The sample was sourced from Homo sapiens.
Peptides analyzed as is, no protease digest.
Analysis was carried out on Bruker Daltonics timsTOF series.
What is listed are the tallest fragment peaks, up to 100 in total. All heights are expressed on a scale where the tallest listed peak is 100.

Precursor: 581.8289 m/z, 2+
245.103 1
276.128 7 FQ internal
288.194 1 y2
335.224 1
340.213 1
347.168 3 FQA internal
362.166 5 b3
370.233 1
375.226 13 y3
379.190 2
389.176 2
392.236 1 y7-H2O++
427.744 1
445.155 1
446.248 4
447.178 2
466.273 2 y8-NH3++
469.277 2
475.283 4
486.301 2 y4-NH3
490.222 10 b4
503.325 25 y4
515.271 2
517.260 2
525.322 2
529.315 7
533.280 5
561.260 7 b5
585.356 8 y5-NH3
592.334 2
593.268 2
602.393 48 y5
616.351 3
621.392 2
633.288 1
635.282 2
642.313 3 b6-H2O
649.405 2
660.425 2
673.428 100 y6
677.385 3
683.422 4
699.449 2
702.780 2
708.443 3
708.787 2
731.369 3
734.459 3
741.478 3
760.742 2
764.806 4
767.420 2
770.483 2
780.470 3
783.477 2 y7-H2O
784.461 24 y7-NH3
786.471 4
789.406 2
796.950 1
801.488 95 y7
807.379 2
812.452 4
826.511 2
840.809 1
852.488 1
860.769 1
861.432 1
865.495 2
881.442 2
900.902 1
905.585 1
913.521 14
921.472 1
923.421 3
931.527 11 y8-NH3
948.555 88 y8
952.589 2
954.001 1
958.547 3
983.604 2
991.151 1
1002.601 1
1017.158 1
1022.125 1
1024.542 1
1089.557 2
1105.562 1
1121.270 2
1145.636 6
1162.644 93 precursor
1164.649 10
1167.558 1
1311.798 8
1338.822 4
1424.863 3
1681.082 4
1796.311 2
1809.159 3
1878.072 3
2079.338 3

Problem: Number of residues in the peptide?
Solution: Residues: 10.

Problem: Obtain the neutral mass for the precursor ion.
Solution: Applying (m/z − 1.00728) × 2 yields 1161.643 Da.

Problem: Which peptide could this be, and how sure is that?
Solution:
1. DVFQAVKSLR	99%

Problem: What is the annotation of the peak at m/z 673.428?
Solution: m/z 673.428 represents y6, namely the last 6 residues (AVKSLR), charge 1+.

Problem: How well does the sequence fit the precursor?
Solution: The error is -6.3 ppm, given a calculated m/z of 581.8326.